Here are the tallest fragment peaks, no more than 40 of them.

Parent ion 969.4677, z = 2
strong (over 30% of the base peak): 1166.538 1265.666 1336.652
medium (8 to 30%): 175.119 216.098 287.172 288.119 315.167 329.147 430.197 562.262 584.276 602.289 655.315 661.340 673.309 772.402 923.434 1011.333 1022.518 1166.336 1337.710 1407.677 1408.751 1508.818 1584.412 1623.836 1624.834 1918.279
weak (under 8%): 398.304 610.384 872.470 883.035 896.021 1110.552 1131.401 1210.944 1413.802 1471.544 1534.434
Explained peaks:
175.12	y1
562.26	y5
923.43	y8
1166.54	y11
1336.65	y13
1407.68	y14
216.10	b3
315.17	b4
430.20	b5
602.29	b7
673.31	b8
584.28	b7-H2O
655.32	b8-H2O
287.17	a4
288.12	internal DTA
329.15	internal GGVD
Candidate sequences:
1) TGGVDTAAVGSVFDVSNADR, 0.99
Mods: none; Elemental formula: C80H128N24O32; Source protein: Creatine kinase M-type (CKM, P06732); Protein positions: 322-341; Neutral mass: 1936.921 Da

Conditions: In terms of species, the sample is from Homo sapiens. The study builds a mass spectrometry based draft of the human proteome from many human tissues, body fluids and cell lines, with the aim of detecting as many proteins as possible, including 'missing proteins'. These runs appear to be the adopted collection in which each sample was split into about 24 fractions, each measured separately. Which fragmentation method? HCD.